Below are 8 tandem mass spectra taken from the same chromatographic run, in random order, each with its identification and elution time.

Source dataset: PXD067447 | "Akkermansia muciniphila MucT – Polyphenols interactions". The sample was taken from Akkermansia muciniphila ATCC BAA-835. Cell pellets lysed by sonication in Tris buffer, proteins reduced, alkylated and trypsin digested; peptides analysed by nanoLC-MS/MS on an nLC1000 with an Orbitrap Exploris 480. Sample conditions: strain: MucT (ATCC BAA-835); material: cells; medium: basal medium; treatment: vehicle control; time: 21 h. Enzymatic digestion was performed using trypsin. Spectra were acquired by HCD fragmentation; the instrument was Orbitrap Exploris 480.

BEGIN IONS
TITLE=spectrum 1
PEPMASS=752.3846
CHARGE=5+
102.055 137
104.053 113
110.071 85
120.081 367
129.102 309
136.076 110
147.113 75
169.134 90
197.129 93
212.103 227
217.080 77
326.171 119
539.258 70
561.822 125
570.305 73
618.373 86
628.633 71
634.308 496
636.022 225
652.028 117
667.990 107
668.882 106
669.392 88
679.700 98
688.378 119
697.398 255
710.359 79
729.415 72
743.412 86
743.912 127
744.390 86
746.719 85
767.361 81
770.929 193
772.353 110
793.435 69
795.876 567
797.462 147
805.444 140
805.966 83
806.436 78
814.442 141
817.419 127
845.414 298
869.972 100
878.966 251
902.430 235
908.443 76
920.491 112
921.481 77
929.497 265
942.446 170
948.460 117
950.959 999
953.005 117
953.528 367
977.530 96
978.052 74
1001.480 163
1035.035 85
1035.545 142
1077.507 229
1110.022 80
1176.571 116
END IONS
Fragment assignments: 147.113 y1+, 688.378 y6+, 817.419 y7+, 948.460 y8+, 1077.507 y9+, 539.258 y9++, 1176.571 y10+, 767.361 y13++, 795.876 y14++, 845.414 y15++, 902.430 y16++, 950.959 y17++, 634.308 y17+++, 1001.480 y18++, 667.990 y18+++, 797.462 b8+, 561.822 b11++, 618.373 b12++, 668.882 b13++, 697.398 b14++, 770.929 b15++, 814.442 b16++, 878.966 b17++, 929.497 b18++, 1035.035 b20++, 129.102 y1-H2O+, 942.446 y17-NH3++, 805.444 b16-H2O++, 869.972 b17-H2O++, 920.491 b18-H2O++, 169.134 int. PV-CO, 197.129 int. PV, 212.103 int. PN, 217.080 int. SE, 326.171 int. PVE, 102.055 immonium E, 104.053 immonium M, 120.081 immonium F, 1035.545 b20++ isotope
Peptide: VKKVGPGMPVEITGFSETPNVGDELVEMENERAAK
Reliability: 0.99
RT (min): 35.2

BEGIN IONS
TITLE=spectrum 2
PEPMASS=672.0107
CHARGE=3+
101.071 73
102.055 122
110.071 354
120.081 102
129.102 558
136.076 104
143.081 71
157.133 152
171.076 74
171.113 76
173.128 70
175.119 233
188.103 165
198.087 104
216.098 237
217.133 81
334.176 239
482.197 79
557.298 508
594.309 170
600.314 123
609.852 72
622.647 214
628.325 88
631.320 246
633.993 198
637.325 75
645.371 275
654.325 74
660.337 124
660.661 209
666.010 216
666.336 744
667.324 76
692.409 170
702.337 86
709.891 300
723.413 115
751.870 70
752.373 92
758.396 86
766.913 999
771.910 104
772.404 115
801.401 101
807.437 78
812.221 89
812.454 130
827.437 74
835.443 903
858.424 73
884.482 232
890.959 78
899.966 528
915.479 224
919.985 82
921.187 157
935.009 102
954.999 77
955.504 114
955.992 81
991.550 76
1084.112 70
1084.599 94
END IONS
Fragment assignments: 175.119 y1+, 692.409 y5+, 807.437 y6+, 609.852 y10++, 645.371 y11++, 709.891 y12++, 766.913 y13++, 835.443 y14++, 557.298 y14+++, 899.966 y15++, 600.314 y15+++, 633.993 y16+++, 216.098 b2+, 482.197 b4+, 758.396 y13-NH3++, 890.959 y15-H2O++, 198.087 b2-H2O+, 188.103 a2+, 666.010 prec-H2O+++, 666.336 prec-NH3+++, 143.081 int. AA, 101.071 immonium Q, 102.055 immonium E, 110.071 immonium H, 136.076 immonium Y
Peptide: NTEHNEAAALRDYLLQR
Reliability: 0.99
RT (min): 30.2

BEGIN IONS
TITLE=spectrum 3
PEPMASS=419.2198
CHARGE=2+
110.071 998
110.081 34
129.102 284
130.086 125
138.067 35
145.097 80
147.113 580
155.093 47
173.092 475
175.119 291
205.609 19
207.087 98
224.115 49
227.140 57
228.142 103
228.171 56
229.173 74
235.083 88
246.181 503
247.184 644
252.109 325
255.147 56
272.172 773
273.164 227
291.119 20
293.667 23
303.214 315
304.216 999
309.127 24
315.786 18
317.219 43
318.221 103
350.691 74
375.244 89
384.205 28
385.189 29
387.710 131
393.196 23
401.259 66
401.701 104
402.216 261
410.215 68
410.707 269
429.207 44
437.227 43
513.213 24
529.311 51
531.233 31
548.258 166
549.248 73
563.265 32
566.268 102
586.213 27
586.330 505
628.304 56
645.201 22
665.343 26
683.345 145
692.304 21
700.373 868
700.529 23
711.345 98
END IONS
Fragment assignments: 175.119 y1+, 272.172 y2+, 529.311 y4+, 586.330 y5+, 293.667 y5++, 700.373 y6+, 350.691 y6++, 252.109 b2+, 309.127 b3+, 437.227 b4+, 566.268 b5+, 255.147 y2-NH3+, 683.345 y6-NH3+, 235.083 b2-NH3+, 291.119 b3-H2O+, 548.258 b5-H2O+, 224.115 a2+, 410.215 prec-H2O++, 410.707 prec-NH3++, 429.207 int. NGKE, 110.071 immonium H
Peptide: HNGKEPR
Reliability: 0.99
RT (min): 5.3

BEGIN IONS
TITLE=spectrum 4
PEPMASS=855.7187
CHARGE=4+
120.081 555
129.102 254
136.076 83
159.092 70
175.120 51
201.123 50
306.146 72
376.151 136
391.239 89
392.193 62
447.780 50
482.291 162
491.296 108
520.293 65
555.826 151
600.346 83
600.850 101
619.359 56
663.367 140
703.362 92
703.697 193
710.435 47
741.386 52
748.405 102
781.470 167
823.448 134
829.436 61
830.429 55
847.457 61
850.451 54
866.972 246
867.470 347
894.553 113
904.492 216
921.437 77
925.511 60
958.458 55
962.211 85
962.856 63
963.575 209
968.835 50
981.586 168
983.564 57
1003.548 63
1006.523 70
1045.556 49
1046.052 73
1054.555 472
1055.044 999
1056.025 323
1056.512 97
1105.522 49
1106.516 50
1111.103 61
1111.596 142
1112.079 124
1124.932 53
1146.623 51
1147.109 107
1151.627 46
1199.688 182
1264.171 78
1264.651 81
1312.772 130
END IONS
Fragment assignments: 392.193 y3+, 520.293 y4+, 619.359 y5+, 748.405 y6+, 904.492 y8+, 1003.548 y9+, 866.972 y15++, 1054.555 y18++, 703.362 y18+++, 710.435 b6+, 781.470 b7+, 391.239 b7++, 894.553 b8+, 447.780 b8++, 981.586 b9+, 491.296 b9++, 1199.688 b11+, 600.346 b11++, 1312.772 b12+, 129.102 y1-H2O+, 963.575 b9-H2O+, 482.291 b9-H2O++, 555.826 b10-H2O++, 201.123 int. LS, 306.146 int. SFA, 376.151 int. PYD, 120.081 immonium F, 136.076 immonium Y, 600.850 b11++ isotope, 703.697 y18+++ isotope, 867.470 y15++ isotope
Peptide: NLRLVNALSFALPYDPKDLEFVGVEVKNMK
Reliability: 0.99
RT (min): 46.5

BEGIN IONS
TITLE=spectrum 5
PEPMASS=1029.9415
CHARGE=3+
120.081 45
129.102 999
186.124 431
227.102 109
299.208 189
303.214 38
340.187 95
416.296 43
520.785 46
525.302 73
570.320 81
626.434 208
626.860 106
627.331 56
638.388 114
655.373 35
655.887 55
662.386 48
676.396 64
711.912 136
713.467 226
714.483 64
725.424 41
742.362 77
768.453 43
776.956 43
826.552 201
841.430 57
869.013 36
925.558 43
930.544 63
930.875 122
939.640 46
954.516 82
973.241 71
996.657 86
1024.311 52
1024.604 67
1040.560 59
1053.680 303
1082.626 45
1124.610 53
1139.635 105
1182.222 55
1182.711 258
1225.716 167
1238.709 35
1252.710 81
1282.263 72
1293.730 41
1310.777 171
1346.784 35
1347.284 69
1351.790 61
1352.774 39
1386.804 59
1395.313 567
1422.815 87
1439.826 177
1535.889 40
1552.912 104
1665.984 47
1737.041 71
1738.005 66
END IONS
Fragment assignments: 303.214 y2+, 416.296 y3+, 626.434 y5+, 713.467 y6+, 826.552 y7+, 939.640 y8+, 996.657 y9+, 1053.680 y10+, 1182.711 y11+, 1310.777 y12+, 655.887 y12++, 1439.826 y13+, 1552.912 y14+, 776.956 y14++, 1665.984 y15+, 1737.041 y16+, 869.013 y16++, 1182.222 y22++, 1225.716 y23++, 1282.263 y24++, 1346.784 y25++, 1395.313 y26++, 930.544 y26+++, 973.241 y27+++, 299.208 b3+, 525.302 b5+, 638.388 b6+, 725.424 b7+, 1040.560 b10+, 520.785 b10++, 1139.635 b11+, 570.320 b11++, 1252.710 b12+, 626.860 b12++, 1351.790 b13+, 676.396 b13++, 1422.815 b14+, 711.912 b14++, 1535.889 b15+, 768.453 b15++, 129.102 y1-H2O+, 1293.730 y12-NH3+, 1386.804 y26-NH3++, 186.124 int. GK, 227.102 int. PE, 340.187 int. PEI, 627.331 int. PEISSL, 930.875 y26+++ isotope, 1347.284 y25++ isotope
Peptide: LGKPEISSLDVLVALLEQEGGILSPILRK
Reliability: 0.99
RT (min): 56.2

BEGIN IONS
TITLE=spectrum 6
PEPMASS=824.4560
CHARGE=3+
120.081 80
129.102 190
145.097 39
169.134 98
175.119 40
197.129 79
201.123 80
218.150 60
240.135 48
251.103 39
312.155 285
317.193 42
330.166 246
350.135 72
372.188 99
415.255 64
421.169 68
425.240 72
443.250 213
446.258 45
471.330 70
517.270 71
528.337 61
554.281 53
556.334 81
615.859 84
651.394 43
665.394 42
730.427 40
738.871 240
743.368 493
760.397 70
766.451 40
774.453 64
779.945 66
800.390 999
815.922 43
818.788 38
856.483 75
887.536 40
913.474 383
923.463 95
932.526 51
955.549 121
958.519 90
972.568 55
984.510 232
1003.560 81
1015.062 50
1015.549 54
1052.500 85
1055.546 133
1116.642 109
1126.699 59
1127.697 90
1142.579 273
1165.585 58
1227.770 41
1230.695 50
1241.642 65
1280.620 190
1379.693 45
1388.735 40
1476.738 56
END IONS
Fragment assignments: 175.119 y1+, 317.193 y3+, 517.270 y5+, 743.368 y7+, 372.188 y7++, 800.390 y8+, 913.474 y9+, 984.510 y10+, 1055.546 y11+, 1142.579 y12+, 1241.642 y13+, 958.519 y19++, 1015.062 y20++, 201.123 b2+, 330.166 b3+, 443.250 b4+, 556.334 b5+, 856.483 b8+, 955.549 b9+, 615.859 b11++, 665.394 b12++, 779.945 b15++, 312.155 b3-H2O+, 425.240 b4-H2O+, 415.255 a4+, 528.337 a5+, 120.081 immonium F
Peptide: LSELLGKDVKFVSAAIGPEAEAAR
Reliability: 0.99
Probable co-eluting peptide: ATPVDLEYWQVEKA (2+, m/z 824.92): 218.150 y2+, 446.258 y4+, 760.397 y6+, 923.463 y7+, 1052.500 y8+, 1165.585 y9+, 1280.620 y10+, 1476.738 y12+
RT (min): 34.4

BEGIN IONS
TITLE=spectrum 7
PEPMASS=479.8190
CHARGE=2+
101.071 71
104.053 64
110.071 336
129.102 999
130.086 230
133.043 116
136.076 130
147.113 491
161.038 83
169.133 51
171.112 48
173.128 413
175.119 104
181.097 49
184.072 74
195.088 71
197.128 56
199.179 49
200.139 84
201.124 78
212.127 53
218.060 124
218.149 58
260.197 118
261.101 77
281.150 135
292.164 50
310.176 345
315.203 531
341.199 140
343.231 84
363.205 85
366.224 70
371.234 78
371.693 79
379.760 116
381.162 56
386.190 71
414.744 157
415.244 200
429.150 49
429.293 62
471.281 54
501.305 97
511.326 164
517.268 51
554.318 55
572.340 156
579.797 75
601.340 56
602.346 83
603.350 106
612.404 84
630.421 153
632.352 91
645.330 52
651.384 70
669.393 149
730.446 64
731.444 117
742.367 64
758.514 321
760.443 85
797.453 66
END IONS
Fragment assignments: 147.113 y1+, 260.197 y2+, 630.421 y5+, 758.514 y6+, 379.760 y6++, 429.293 y7++, 201.124 b2+, 129.102 y1-H2O+, 130.086 y1-NH3+, 612.404 y5-H2O+, 173.128 a2+
Peptide: TVKLKEIK
Reliability: 0.99
Probable co-eluting peptide: GCGAGTPVPAK (2+, m/z 479.25): 161.038 b2+, 218.060 b3+, 218.149 y2+, 315.203 y3+, 511.326 y5+, 669.393 y7+, 797.453 y9+
RT (min): 9.5

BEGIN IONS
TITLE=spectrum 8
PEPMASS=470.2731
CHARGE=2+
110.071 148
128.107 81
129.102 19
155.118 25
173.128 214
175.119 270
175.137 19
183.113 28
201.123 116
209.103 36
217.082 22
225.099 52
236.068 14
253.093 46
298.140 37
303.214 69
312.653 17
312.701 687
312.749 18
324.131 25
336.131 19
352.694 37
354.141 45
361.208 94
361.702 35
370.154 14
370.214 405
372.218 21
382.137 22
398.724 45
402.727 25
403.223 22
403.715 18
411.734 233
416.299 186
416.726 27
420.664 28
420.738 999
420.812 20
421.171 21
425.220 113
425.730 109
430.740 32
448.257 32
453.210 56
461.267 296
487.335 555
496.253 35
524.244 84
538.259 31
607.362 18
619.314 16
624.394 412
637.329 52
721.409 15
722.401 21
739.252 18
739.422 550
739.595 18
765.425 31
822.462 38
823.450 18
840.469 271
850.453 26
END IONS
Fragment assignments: 175.119 y1+, 303.214 y2+, 416.299 y3+, 487.335 y4+, 624.394 y5+, 312.701 y5++, 739.422 y6+, 370.214 y6++, 840.469 y7+, 420.738 y7++, 201.123 b2+, 453.210 b4+, 524.244 b5+, 637.329 b6+, 765.425 b7+, 607.362 y5-NH3+, 721.409 y6-H2O+, 722.401 y6-NH3+, 361.208 y6-H2O++, 361.702 y6-NH3++, 822.462 y7-H2O+, 411.734 y7-H2O++, 183.113 b2-H2O+, 298.140 b3-H2O+, 619.314 b6-H2O+, 173.128 a2+, 496.253 a5+, 461.267 prec-H2O++, 209.103 int. HA, 217.082 int. TD, 225.099 int. DH-CO, 253.093 int. DH, 324.131 int. DHA, 336.131 int. TDH-H2O, 354.141 int. TDH, 110.071 immonium H
Peptide: VTDHALKR
Reliability: 0.99
RT (min): 7.1